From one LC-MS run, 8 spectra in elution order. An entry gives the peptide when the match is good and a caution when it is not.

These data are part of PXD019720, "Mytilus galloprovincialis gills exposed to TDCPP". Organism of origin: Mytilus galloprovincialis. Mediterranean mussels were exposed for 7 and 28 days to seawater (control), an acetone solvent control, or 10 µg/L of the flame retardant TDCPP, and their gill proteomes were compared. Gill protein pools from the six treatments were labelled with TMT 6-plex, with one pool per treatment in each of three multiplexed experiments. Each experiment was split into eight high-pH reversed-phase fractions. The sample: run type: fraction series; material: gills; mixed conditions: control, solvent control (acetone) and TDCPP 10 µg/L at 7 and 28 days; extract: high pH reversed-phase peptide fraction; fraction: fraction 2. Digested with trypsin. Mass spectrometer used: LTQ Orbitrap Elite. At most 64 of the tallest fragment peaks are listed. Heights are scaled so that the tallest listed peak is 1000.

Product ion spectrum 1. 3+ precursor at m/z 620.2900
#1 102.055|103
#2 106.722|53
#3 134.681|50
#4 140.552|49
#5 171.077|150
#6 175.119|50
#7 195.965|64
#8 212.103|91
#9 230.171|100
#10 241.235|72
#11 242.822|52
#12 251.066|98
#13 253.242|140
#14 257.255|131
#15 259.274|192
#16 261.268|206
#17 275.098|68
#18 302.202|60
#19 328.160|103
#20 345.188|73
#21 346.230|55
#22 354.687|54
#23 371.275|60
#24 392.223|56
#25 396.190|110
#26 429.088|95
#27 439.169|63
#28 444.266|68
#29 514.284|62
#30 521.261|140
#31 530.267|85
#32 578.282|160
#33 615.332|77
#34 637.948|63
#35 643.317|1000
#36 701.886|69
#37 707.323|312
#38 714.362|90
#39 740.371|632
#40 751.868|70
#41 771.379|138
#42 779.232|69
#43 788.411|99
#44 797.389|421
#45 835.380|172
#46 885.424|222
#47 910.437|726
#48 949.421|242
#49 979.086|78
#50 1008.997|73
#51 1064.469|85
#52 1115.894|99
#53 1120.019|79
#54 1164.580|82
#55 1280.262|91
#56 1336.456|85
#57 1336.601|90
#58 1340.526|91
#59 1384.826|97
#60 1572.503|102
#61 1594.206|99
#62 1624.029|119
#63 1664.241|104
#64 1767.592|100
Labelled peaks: y6+ at 643.317, y9+ at 910.437, y7+ at 740.371, y8+ at 797.389, b5+ at 707.323, b8+ at 949.421, b8-CH4SO+ at 885.424, b7+ at 835.380, b4+ at 578.282, P[Oxidation]G internal at 171.077, b3+ at 521.261, b7-CH4SO+ at 771.379, PP[Oxidation]GQ internal at 396.190, y3-NH3+ at 328.160, E immonium at 102.055, tag ion at 230.171, b6-CH4SO+ at 714.362, y5+ at 530.267, y11-NH3+ at 1064.469, y3+ at 345.188, b4-CH4SO+ at 514.284, a2+ at 346.230, y1+ at 175.119
Candidate peptides: {"[TMT6plex]-GSM[Oxidation]GEAGNP[Oxidation]GPP[Oxidation]GQP[Oxidation]GR": 0.75, "something else": 0.25}

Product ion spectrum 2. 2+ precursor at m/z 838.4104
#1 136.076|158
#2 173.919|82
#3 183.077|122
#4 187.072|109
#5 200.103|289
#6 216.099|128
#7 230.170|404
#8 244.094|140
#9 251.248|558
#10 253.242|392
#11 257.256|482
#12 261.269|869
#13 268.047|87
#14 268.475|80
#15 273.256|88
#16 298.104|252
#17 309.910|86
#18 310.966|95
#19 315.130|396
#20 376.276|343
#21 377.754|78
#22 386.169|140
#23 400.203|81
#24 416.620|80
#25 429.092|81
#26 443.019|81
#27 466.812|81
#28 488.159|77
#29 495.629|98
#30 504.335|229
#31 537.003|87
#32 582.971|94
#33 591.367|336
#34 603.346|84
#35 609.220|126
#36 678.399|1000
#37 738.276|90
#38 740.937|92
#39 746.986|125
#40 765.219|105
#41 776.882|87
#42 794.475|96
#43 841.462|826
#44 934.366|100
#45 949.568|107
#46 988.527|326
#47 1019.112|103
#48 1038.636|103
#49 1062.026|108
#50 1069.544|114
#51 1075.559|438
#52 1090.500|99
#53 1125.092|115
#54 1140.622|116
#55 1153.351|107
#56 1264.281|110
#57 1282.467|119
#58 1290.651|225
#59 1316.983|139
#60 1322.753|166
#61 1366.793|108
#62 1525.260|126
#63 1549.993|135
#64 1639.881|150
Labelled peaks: y4+ at 678.399, y5+ at 841.462, y7+ at 1075.559, tag ion at 230.170, b3+ at 315.130, y1+ at 376.276, y3+ at 591.367, y6+ at 988.527, b2+ at 200.103, b3-NH3+ at 298.104, y2+ at 504.335, y9+ at 1290.651, Y immonium at 136.076, QD internal at 244.094, b4+ at 386.169, SQ internal at 216.099, b2-NH3+ at 183.077, DA internal at 187.072
Candidate peptides: {"AQDASQSFYSSQK[TMT6plex]": 0.99}
Molecular formula: C69[13C]4H111N18[15N]O26; Monoisotopic mass: 1674.8052 Da; Explained intensity: 47%; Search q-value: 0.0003

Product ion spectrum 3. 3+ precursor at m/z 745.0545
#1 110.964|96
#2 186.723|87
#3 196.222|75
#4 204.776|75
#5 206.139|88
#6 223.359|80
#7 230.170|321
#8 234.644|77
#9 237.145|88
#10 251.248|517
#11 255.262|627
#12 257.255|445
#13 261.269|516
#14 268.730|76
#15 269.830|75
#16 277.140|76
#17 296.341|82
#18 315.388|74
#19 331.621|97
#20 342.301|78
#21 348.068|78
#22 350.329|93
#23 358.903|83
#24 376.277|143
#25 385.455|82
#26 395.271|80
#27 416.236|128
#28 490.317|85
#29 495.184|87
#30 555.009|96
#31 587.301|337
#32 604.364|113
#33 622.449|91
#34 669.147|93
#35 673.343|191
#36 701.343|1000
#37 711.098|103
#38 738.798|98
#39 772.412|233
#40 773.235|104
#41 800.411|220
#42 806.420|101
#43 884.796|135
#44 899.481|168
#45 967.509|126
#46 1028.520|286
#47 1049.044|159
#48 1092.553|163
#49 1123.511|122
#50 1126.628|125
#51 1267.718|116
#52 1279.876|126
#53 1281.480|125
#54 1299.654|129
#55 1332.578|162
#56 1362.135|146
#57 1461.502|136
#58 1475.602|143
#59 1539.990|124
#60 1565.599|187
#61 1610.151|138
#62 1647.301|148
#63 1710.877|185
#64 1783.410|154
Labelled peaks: b5+ at 701.343, b4+ at 587.301, tag ion at 230.170, b8+ at 1028.520, a6+ at 772.412, b6+ at 800.411, b7+ at 899.481, y8+ at 1092.553, y1+ at 376.277, b2+ at 416.236, y3+ at 604.364, y2+ at 490.317
Candidate peptides: {"[TMT6plex]-AN[Deamidated]GNNVVEIGDTTNNNK[TMT6plex]": 0.95}
Molecular formula: C86[13C]8H155N25[15N]2O35; Monoisotopic mass: 2232.1388 Da; Explained intensity: 30%; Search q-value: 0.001

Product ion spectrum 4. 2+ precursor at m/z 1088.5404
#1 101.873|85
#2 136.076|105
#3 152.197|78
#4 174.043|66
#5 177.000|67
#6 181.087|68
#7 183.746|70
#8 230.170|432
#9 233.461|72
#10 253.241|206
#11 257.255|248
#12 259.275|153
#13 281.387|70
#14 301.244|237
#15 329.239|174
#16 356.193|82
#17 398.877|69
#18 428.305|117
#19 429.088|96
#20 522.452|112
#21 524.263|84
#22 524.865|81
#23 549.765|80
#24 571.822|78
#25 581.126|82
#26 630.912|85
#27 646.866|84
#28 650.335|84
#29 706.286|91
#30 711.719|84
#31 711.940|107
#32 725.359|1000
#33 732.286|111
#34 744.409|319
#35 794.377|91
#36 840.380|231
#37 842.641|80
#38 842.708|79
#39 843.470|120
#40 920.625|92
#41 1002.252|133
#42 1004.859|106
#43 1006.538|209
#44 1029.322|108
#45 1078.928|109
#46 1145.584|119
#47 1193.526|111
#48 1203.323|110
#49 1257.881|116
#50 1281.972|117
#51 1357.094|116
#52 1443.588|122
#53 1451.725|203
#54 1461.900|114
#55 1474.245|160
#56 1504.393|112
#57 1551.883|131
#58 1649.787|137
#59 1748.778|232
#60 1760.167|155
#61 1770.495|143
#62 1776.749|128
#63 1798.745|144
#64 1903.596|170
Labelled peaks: y7+ at 725.359, tag ion at 230.170, b6+ at 744.409, a1+ at 301.244, y17+ at 1748.778, y8+ at 840.380, b8+ at 1006.538, b12+ at 1451.725, b1+ at 329.239, b7+ at 843.470, b2+ at 428.305, Y immonium at 136.076, y6-H2O+ at 650.335
Candidate peptides: {"[TMT6plex]-VVSGGDVYQTTN[Deamidated]GGSSVYR": 0.85, "something else": 0.15}
Molecular formula: C90[13C]4H147N24[15N]O34; Monoisotopic mass: 2175.0647 Da; Explained intensity: 39%; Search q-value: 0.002

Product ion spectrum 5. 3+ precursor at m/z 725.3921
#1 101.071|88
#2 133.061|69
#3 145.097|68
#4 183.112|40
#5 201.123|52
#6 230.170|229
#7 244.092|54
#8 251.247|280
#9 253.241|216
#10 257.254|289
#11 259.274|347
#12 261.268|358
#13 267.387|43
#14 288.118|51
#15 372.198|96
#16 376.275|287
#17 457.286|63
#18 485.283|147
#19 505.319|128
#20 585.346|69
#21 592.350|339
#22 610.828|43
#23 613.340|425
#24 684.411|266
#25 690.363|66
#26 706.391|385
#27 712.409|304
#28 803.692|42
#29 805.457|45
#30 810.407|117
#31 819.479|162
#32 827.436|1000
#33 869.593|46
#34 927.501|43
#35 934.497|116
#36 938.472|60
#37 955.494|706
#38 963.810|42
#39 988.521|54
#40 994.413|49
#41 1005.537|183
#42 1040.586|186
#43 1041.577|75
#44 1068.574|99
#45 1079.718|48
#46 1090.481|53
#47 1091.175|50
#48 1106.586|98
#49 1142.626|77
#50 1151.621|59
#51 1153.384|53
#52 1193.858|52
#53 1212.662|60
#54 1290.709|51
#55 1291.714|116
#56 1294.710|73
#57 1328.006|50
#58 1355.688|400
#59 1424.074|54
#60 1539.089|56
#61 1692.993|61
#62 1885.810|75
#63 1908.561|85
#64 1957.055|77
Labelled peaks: b7+ at 827.436, b8+ at 955.494, b5+ at 613.340, b12+ at 1355.688, y4+ at 706.391, y3+ at 592.350, b6+ at 712.409, y1+ at 376.275, a6+ at 684.411, tag ion at 230.170, a9+ at 1040.586, y7+ at 1005.537, y5+ at 819.479, b4+ at 485.283, y2+ at 505.319, b7-NH3+ at 810.407, y6+ at 934.497, b9+ at 1068.574, y8+ at 1106.586, b3+ at 372.198, Q immonium at 101.071, a5+ at 585.346, a4+ at 457.286, b8-NH3+ at 938.472, b10-H2O+ at 1151.621, DQ internal at 244.092, y7-NH3+ at 988.521, TAD internal at 288.118, a8+ at 927.501
Candidate peptides: {"RSQLQVDQLTADLNSEK[TMT6plex]": 0.99}
Molecular formula: C88[13C]4H157N26[15N]O33; Monoisotopic mass: 2173.1542 Da; Explained intensity: 66%; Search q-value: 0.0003; Organism: Mytilus galloprovincialis

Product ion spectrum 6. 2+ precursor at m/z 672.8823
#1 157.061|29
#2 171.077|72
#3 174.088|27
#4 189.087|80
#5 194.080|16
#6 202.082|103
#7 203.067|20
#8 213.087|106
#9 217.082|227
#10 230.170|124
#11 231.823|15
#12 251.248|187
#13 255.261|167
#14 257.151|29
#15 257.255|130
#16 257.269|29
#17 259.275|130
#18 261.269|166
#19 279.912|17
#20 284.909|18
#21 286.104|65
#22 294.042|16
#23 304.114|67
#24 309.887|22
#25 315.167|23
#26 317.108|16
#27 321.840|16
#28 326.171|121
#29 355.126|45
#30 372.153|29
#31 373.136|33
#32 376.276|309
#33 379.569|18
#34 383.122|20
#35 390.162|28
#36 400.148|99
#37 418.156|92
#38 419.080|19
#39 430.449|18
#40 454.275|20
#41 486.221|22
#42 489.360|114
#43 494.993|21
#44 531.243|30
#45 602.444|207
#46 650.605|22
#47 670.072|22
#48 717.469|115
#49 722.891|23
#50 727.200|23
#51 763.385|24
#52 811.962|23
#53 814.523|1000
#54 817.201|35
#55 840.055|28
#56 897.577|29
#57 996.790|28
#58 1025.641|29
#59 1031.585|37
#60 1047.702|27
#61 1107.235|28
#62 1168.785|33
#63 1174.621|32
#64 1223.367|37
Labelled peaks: y5+ at 814.523, y1+ at 376.276, b2+ at 217.082, y3+ at 602.444, tag ion at 230.170, IPD internal at 326.171, y4+ at 717.469, y2+ at 489.360, PD internal at 213.087, SN internal at 202.082, b4-H2O+ at 400.148, b4+ at 418.156, a2+ at 189.087, b3+ at 304.114, b3-H2O+ at 286.104, b5+ at 531.243, a4+ at 390.162, SN-CO internal at 174.088, SNI internal at 315.167, DS internal at 203.067, DSN internal at 317.108
Candidate peptides: {"TDSNIPDLIK[TMT6plex]": 0.99}
Molecular formula: C56[13C]4H102N13[15N]O20; Monoisotopic mass: 1343.7499 Da; Explained intensity: 63%; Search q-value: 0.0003; Organism: Mytilus galloprovincialis

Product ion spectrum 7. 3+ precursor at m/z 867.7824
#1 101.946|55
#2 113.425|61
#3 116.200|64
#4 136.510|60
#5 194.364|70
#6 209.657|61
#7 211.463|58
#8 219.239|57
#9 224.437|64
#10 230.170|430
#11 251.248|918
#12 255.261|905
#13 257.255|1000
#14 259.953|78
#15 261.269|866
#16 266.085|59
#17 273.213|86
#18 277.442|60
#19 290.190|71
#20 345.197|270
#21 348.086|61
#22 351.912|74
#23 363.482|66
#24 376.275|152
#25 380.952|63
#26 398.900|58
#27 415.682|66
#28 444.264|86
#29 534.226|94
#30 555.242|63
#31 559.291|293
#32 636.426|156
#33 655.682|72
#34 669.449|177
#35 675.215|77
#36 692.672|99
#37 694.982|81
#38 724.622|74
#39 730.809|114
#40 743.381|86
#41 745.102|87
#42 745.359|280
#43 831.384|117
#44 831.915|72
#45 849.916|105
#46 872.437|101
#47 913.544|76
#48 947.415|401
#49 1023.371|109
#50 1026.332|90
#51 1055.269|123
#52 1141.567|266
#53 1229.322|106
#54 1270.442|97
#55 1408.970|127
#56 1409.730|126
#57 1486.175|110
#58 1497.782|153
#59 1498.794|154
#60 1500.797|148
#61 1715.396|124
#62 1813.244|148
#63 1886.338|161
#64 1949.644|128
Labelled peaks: tag ion at 230.170, b7+ at 947.415, b3+ at 559.291, b5+ at 745.359, b1+ at 345.197, y7+ at 1141.567, y3+ at 636.426, y1+ at 376.275, b2+ at 444.264
Candidate peptides: {"[TMT6plex]-DVDADSN[Deamidated]GK[TMT6plex]VSC[Carbamidomethyl]EEFLK[TMT6plex]": 0.65, "something else": 0.35}

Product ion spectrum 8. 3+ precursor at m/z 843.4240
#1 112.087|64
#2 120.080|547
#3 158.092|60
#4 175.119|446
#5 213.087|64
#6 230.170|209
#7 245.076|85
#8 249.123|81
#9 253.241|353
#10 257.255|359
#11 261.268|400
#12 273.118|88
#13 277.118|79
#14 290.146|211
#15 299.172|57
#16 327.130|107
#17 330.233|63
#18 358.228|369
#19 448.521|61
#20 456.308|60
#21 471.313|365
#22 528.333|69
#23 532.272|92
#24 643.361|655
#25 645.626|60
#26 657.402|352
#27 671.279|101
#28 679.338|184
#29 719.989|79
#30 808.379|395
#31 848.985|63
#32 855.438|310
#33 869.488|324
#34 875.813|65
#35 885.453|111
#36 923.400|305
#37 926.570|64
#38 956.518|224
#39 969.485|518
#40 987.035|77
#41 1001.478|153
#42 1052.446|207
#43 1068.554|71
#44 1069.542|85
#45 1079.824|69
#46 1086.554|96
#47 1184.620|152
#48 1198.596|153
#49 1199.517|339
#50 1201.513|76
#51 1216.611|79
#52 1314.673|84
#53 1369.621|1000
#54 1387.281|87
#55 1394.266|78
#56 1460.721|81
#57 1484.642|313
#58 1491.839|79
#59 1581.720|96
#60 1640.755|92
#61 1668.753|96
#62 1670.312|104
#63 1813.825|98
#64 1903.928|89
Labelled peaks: y11+ at 1369.621, F immonium at 120.080, y1+ at 175.119, y6+ at 808.379, b1+ at 358.228, b2+ at 471.313, y9+ at 1199.517, y12+ at 1484.642, y7+ at 923.400, y2+ at 290.146, tag ion at 230.170, y8+ at 1052.446, y5+ at 679.338, b9-NH3+ at 1198.596, y4+ at 532.272, y2-NH3+ at 273.118, ED internal at 245.076, FE-CO internal at 249.123, FE internal at 277.118, R-NH3 immonium at 112.087, a1+ at 330.233, y1-NH3+ at 158.092
Candidate peptides: {"[TMT6plex]-QLPFRGDDGIFEDEFIEDR with an M+1 precursor": 0.90}
Molecular formula: C110[13C]4H168N27[15N]O37; Monoisotopic mass: 2526.2230 Da; Explained intensity: 47%; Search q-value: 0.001; Organism: Mytilus galloprovincialis